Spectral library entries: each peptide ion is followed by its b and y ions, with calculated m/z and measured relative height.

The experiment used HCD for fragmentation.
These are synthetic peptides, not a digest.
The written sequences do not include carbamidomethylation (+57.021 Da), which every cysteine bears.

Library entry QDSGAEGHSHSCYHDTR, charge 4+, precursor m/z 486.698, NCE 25
244.09 ... 94 [b2]; 264.63 ... 65 [y4++]; 276.17 ... 545 [y2];
331.12 ... 17 [b3]; 346.16 ... 16 [y5++]; 388.16 ... 60 [y9+++];
391.19 ... 83 [y3]; 426.18 ... 330 [y6++]; 433.85 ... 87 [y10+++];
452.85 ... 502 [y11+++]; 469.69 ... 116 [y7++]; 495.87 ... 706 [y12+++];
519.55 ... 596 [y13+++]; 528.25 ... 77 [y4]; 538.22 ... 76 [y8++];
538.56 ... 965 [y14+++]; 567.57 ... 999 [y15+++]; 581.74 ... 192 [y9++];
605.91 ... 250 [y16+++]; 627.23 ... 48 [b12++]; 650.27 ... 55 [y10++];
678.78 ... 190 [y11++]; 691.32 ... 24 [y5]; 743.30 ... 118 [y12++];
778.82 ... 22 [y13++]; 807.33 ... 26 [y14++]; 851.35 ... 19 [y6];
938.38 ... 25 [y7]

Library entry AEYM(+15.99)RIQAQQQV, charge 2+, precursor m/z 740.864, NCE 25
118.09 ... 9 [y1]; 201.09 ... 109 [b2]; 246.14 ... 446 [y2];
364.15 ... 55 [b3]; 374.20 ... 363 [y3]; 454.72 ... 28 [b7++];
490.24 ... 50 [b8++]; 502.26 ... 154 [y4]; 511.19 ... 44 [b4];
554.27 ... 185 [b9++]; 573.30 ... 285 [y5]; 618.30 ... 591 [b10++];
640.82 ... 141 [y10++]; 667.29 ... 166 [b5]; 682.32 ... 932 [b11++];
701.36 ... 164 [y6]; 780.37 ... 452 [b6]; 814.44 ... 41 [y7];
908.43 ... 999 [b7]; 970.54 ... 53 [y8]; 979.47 ... 603 [b8];
1107.53 ... 857 [b9]; 1117.58 ... 47 [y9]; 1235.58 ... 593 [b10];
1280.64 ... 29 [y10]

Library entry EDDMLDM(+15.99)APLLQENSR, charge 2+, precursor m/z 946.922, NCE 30
175.12 ... 18 [y1]; 262.15 ... 24 [y2]; 360.10 ... 227 [b3];
376.19 ... 88 [y3]; 491.14 ... 80 [b4]; 505.24 ... 175 [y4];
633.30 ... 271 [y5]; 746.38 ... 150 [y6]; 859.46 ... 36 [y7];
866.29 ... 30 [b7]; 937.33 ... 34 [b8]; 956.52 ... 999 [y8];
1027.55 ... 313 [y9]; 1174.59 ... 155 [y10]; 1289.62 ... 264 [y11];
1402.70 ... 64 [y12]

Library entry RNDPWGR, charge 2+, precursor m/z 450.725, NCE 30
175.12 ... 97 [y1]; 232.14 ... 15 [y2]; 271.15 ... 23 [b2];
386.18 ... 940 [b3]; 418.22 ... 26 [y3]; 483.23 ... 26 [b4];
515.27 ... 999 [y4]; 630.30 ... 23 [y5]; 669.31 ... 52 [b5];
726.33 ... 45 [b6]; 744.34 ... 65 [y6]

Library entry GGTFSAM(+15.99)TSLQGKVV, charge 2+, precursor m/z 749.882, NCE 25
118.09 ... 35 [y1]; 216.10 ... 294 [b3]; 217.15 ... 354 [y2];
345.25 ... 137 [y3]; 363.17 ... 106 [b4]; 402.27 ... 999 [y4];
450.20 ... 191 [b5]; 521.24 ... 119 [b6]; 530.33 ... 426 [y5];
568.80 ... 45 [y11++]; 641.81 ... 305 [b13++]; 642.34 ... 374 [y12++];
643.41 ... 227 [y6]; 691.34 ... 913 [b14++]; 692.86 ... 127 [y13++];
730.45 ... 248 [y7]; 769.32 ... 144 [b8]; 831.49 ... 351 [y8];
856.35 ... 88 [b9]; 969.43 ... 175 [b10]; 978.53 ... 431 [y9];
1049.57 ... 508 [y10]; 1097.49 ... 393 [b11]; 1136.60 ... 769 [y11];
1154.51 ... 129 [b12]; 1282.61 ... 162 [b13]

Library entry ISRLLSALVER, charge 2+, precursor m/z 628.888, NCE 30
175.12 ... 999 [y1]; 201.12 ... 271 [b2]; 304.16 ... 69 [y2];
357.22 ... 253 [b3]; 403.23 ... 55 [y3]; 427.78 ... 54 [b8++];
516.31 ... 73 [y4]; 528.83 ... 92 [y9++]; 572.35 ... 138 [y10++];
583.39 ... 52 [b5]; 587.35 ... 123 [y5]; 670.42 ... 46 [b6];
674.38 ... 375 [y6]; 741.46 ... 138 [b7]; 787.47 ... 224 [y7];
854.55 ... 338 [b8]; 900.55 ... 436 [y8]; 953.61 ... 299 [b9];
1082.66 ... 587 [b10]

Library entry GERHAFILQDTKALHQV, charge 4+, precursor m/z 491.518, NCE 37
118.09 ... 82 [y1]; 187.07 ... 18 [b2]; 240.62 ... 319 [b4++];
246.14 ... 131 [y2]; 276.14 ... 438 [b5++]; 343.17 ... 371 [b3];
348.21 ... 40 [y6++]; 349.67 ... 999 [b6++]; 383.20 ... 332 [y3];
398.74 ... 84 [y7++]; 406.21 ... 690 [b7++]; 462.76 ... 252 [b8++];
480.23 ... 455 [b4]; 489.93 ... 20 [b13+++]; 496.29 ... 61 [y4];
520.28 ... 25 [y9++]; 526.79 ... 79 [b9++]; 551.27 ... 451 [b5];
567.32 ... 227 [y5]; 573.31 ... 20 [b15+++]; 576.82 ... 48 [y10++];
584.30 ... 111 [b10++]; 634.82 ... 28 [b11++]; 695.42 ... 73 [y6];
698.34 ... 735 [b6]; 698.87 ... 18 [b12++]; 734.39 ... 63 [b13++];
796.47 ... 37 [y7]; 811.42 ... 418 [b7]; 859.46 ... 10 [b15++];
911.49 ... 49 [y8]; 924.51 ... 151 [b8]; 1039.55 ... 23 [y9];
1052.56 ... 21 [b9]; 1152.64 ... 17 [y10]; 1167.59 ... 33 [b10]

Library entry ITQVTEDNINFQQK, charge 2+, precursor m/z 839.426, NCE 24
147.11 ... 49 [y1]; 215.14 ... 57 [b2]; 275.17 ... 89 [y2];
343.20 ... 297 [b3]; 403.23 ... 126 [y3]; 442.27 ... 212 [b4];
543.31 ... 64 [b5]; 550.30 ... 150 [y4]; 618.80 ... 24 [y10++];
664.34 ... 339 [y5]; 668.33 ... 18 [y11++]; 672.36 ... 35 [b6];
732.36 ... 223 [y12++]; 777.43 ... 78 [y6]; 782.88 ... 104 [y13++];
787.38 ... 28 [b7]; 891.47 ... 145 [y7]; 901.43 ... 38 [b8];
1006.50 ... 298 [y8]; 1014.51 ... 93 [b9]; 1128.55 ... 28 [b10];
1135.54 ... 327 [y9]; 1236.59 ... 999 [y10]; 1275.62 ... 47 [b11];
1335.65 ... 416 [y11]; 1403.68 ... 23 [b12]; 1463.71 ... 71 [y12];
1531.74 ... 11 [b13]; 1564.76 ... 13 [y13]

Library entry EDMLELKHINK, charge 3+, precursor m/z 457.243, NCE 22
147.11 ... 61 [y1]; 245.08 ... 91 [b2]; 256.15 ... 72 [y4++];
261.16 ... 70 [y2]; 320.20 ... 61 [y5++]; 374.24 ... 75 [y3];
376.12 ... 19 [b3]; 376.74 ... 376 [y6++]; 441.26 ... 759 [y7++];
489.20 ... 10 [b4]; 497.81 ... 999 [y8++]; 511.30 ... 130 [y4];
563.33 ... 704 [y9++]; 612.31 ... 200 [b10++]; 618.24 ... 14 [b5];
620.84 ... 271 [y10++]; 639.39 ... 36 [y5]; 752.48 ... 31 [y6];
881.52 ... 16 [y7]

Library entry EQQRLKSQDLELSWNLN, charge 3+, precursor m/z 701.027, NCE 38
133.06 ... 999 [y1]; 246.14 ... 255 [y2]; 258.11 ... 302 [b2];
542.27 ... 368 [b4]; 557.29 ... 467 [b9++]; 613.83 ... 233 [b10++];
655.35 ... 683 [b5]; 678.35 ... 582 [b11++]; 734.89 ... 381 [b12++];
778.41 ... 411 [b13++]; 783.45 ... 615 [b6]; 870.48 ... 295 [b7];
871.45 ... 178 [b14++]; 1113.56 ... 530 [b9]; 1226.65 ... 193 [b10];
1355.69 ... 247 [b11]

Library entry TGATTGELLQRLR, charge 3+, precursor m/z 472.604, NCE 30
159.08 ... 496 [b2]; 175.12 ... 403 [y1]; 230.11 ... 158 [b3];
288.20 ... 80 [y2]; 331.16 ... 40 [b4]; 399.77 ... 83 [y6++];
464.29 ... 68 [y7++]; 492.80 ... 287 [y8++]; 543.32 ... 659 [y9++];
572.36 ... 245 [y4]; 593.85 ... 999 [y10++]; 629.37 ... 870 [y11++];
657.88 ... 937 [y12++]

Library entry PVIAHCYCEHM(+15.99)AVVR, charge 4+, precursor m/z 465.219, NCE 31
175.12 ... 606 [y1]; 197.13 ... 646 [b2]; 259.66 ... 298 [b5++];
274.19 ... 215 [y2]; 310.21 ... 239 [b3]; 339.67 ... 172 [b6++];
364.70 ... 176 [y6++]; 373.26 ... 374 [y3]; 381.25 ... 305 [b4];
423.18 ... 381 [b10+++]; 429.22 ... 91 [y7++]; 444.29 ... 999 [y4];
447.52 ... 90 [y10+++]; 493.21 ... 768 [y11+++]; 501.22 ... 80 [b8++];
509.23 ... 300 [y8++]; 516.89 ... 563 [y12+++]; 518.31 ... 278 [b5];
554.58 ... 889 [y13+++]; 587.61 ... 715 [y14+++]; 590.77 ... 408 [y9++];
591.33 ... 382 [y5]; 670.78 ... 695 [y10++]; 728.39 ... 147 [y6];
739.31 ... 191 [y11++]; 774.83 ... 175 [y12++]

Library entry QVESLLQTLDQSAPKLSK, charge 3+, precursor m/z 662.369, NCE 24
147.11 ... 141 [y1]; 228.13 ... 185 [b2]; 234.14 ... 48 [y2];
357.18 ... 38 [b3]; 429.76 ... 54 [y8++]; 487.27 ... 55 [y9++];
543.81 ... 79 [y10++]; 572.38 ... 107 [y5]; 594.34 ... 332 [y11++];
658.36 ... 719 [y12++]; 670.38 ... 34 [b6]; 714.91 ... 999 [y13++];
730.45 ... 79 [y7]; 771.45 ... 251 [y14++]; 814.96 ... 496 [y15++];
858.50 ... 98 [y8]; 879.49 ... 717 [y16++]; 920.00 ... 69 [b17++];
929.02 ... 46 [y17++]; 973.53 ... 127 [y9]; 1187.66 ... 46 [y11]